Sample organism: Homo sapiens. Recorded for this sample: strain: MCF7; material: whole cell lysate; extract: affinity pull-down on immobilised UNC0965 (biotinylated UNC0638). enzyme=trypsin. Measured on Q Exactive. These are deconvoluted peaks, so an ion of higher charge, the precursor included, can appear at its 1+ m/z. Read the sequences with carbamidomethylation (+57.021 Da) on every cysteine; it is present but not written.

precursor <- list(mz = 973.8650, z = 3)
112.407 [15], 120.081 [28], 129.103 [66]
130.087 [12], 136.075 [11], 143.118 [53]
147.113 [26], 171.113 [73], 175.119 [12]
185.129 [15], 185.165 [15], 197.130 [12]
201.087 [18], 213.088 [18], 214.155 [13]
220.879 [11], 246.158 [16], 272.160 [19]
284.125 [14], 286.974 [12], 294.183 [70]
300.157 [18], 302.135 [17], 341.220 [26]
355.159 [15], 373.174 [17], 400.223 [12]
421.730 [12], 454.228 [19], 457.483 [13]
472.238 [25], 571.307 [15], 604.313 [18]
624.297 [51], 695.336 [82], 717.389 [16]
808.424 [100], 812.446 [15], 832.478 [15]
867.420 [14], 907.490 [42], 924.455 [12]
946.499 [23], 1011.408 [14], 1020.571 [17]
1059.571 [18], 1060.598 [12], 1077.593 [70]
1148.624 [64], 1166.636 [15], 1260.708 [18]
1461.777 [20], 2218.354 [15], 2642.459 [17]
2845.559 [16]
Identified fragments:
y1 +K	147.113
y2 +F	294.183
y6	624.297
y7 +A	695.336
y8 +L	808.424
y9 +V	907.490
y10 +L	1020.571
y11 +G	1077.593
y12 +A	1148.624
b2 +VA	171.113
b3 +E	300.157
b5 +TA	472.238
b6 +V	571.307
b8 +QL	812.446
y1-H2O	129.103
y1-NH3	130.087
y11-H2O	1059.571
y23-NH3²⁺	1166.636
b5-H2O	454.228
a2	143.118
a3	272.160
internal-LA	185.129
internal-AE	201.087
internal-AET-H2O	284.125
internal-AET	302.135
internal-VQL	341.220
internal-AETA	373.174
immonium F	120.081
Interpretation: VAETAVQLFISGDKVNVAGLVLAGSADFK (prob. 99%)
Formula: C132H215N33O41; Error: -0.7 ppm; Matched intensity: 72%; Cleavages seen: 14 of 28; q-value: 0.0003; Measured neutral mass: 2918.573 Da; Stretches of unproven order: V1-A2, T4-A5, Q7-L8, F9-V17, G24-D27